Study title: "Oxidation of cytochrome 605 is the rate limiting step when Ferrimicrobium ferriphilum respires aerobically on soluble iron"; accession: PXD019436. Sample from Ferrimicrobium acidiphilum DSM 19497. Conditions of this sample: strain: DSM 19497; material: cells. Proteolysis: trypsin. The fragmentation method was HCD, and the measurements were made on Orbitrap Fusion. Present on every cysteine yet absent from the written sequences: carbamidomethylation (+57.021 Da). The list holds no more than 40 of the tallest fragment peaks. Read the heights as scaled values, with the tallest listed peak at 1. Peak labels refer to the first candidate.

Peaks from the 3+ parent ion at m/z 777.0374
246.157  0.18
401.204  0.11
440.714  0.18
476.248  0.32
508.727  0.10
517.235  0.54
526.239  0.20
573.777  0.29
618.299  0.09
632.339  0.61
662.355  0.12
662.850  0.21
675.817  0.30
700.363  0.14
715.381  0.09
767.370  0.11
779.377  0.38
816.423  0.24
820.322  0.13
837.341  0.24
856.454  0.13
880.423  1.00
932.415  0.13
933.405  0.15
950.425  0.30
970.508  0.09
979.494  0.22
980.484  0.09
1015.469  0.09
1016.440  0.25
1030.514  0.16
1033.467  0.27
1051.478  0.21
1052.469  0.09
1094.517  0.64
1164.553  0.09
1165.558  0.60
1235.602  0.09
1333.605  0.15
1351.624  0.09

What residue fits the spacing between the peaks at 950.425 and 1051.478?
The spacing comes out at 101.053. That corresponds to threonine (T), residue mass 101.048.

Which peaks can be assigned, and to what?
y(2)	246.157
y(4)	476.248
y(6)	632.339
y(7)	779.377
y(8)	880.423
y(8)^2	440.714
y(9)	979.494
y(10)	1094.517
y(11)	1165.558
b(7)	837.341
b(8)	950.425
b(9)	1051.478
b(9)^2	526.239
b(10)	1164.553
b(11)	1235.602
b(11)^2	618.299
b(12)^2	675.817
y(7)-CH4SO	715.381
y(8)-CH4SO	816.423
y(10)-CH4SO	1030.514
b(7)-NH3	820.322
b(8)-H2O	932.415
b(8)-NH3	933.405
b(9)-H2O	1033.467
b(9)-H2O^2	517.235
b(10)-H2O^2	573.777
b(12)-NH3	1333.605
b(14)-NH3^2	767.370
int(TLAD)	401.204

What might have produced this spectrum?
QHPSEEEITLADVTM(+15.99)GVTEAR
Confidence: 99%